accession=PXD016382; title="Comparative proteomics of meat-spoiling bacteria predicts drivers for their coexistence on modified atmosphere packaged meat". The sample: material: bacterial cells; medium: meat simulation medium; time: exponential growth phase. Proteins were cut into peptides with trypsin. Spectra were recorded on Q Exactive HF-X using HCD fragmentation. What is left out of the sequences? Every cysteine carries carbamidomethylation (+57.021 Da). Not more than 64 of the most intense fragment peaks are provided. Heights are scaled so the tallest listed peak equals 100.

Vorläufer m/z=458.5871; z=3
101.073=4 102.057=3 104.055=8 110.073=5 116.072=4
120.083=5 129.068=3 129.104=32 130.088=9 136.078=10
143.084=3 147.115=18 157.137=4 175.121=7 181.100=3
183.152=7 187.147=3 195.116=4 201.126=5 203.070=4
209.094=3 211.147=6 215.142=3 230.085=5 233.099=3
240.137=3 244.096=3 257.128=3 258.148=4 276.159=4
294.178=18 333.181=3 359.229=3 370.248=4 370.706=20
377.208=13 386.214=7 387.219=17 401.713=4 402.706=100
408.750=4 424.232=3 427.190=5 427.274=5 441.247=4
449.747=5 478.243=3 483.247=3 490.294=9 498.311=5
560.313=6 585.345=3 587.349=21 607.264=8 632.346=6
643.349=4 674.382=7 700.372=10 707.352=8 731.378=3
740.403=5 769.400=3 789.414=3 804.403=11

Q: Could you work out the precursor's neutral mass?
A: The value is 1372.739 Da, the product of (m/z − 1.00728) and 3.

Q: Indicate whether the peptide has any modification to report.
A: Nope.

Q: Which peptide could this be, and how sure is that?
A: KIQGASDSPLTEK [secure]

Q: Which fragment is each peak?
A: imm(Q) 101.073, imm(E) 102.057, y1-H2O 129.104, y1-NH3 130.088, y1 147.115, internal QGA 257.128, y2-H2O 258.148, y2 276.159, y5^2+ 294.178, b3 370.248, y3 377.208, b4 427.274, y4 490.294, b5 498.311, b6 585.345, y5 587.349, y6 674.382, b7 700.372, b8-H2O 769.400, y7 789.414

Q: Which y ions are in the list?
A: y1, y2, y3, y4, y5, y6 and y7.

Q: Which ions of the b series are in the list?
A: b3, b4, b5, b6 and b7.